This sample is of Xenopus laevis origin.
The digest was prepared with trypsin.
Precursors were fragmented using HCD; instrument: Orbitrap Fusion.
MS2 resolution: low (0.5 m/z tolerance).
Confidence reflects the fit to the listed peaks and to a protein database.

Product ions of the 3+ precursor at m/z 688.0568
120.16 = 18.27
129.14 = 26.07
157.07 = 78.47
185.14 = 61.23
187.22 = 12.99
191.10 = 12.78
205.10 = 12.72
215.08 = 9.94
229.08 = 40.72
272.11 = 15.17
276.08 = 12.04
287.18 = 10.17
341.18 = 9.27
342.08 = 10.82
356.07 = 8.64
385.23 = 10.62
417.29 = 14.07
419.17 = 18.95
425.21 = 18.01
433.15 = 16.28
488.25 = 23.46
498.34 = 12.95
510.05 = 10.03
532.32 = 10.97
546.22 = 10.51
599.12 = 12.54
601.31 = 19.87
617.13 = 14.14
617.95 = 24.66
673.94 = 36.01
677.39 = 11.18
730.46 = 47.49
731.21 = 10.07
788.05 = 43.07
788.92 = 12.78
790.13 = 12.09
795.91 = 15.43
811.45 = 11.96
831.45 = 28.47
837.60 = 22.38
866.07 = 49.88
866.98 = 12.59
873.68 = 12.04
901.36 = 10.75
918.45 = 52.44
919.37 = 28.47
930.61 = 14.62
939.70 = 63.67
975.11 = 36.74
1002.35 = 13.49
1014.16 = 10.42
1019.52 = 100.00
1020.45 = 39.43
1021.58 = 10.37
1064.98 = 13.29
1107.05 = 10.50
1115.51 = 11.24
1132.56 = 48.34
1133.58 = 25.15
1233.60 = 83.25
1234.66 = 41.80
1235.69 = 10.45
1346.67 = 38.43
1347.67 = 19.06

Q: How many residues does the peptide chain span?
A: Number of residues: 19.

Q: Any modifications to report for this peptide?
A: No.

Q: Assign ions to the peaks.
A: {"y3 +NRK": 417.29, "y5 +IA": 601.31, "y7 +TE": 831.45, "y8 +S": 918.45, "y9 +T": 1019.52, "y10 +L": 1132.56, "y11 +T": 1233.60, "y12 +L": 1346.67, "y12(2+)": 673.94, "y15(2+) +VDL": 837.60, "y16(2+) +G": 866.07, "y17(2+) +F": 939.70, "y18(2+) +A": 975.11, "b2 +IA": 185.14, "b14(2+)": 731.21, "y1-H2O": 129.14, "b8-H2O": 811.45, "a2": 157.07, "y4 or b5": 488.25, "y6 or y13(2+)": 730.46, "y14(2+) or b15(2+)": 788.05, "b9 or y17-H2O(2+)": 930.61, "imm. F": 120.16, "y8+i": 919.37, "y9+i": 1020.45, "y10+i": 1133.58, "y11+i": 1234.66, "y12+i": 1347.67}

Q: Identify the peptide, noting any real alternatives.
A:
1. IAFGVDLLTLTSTEIANRK | 99%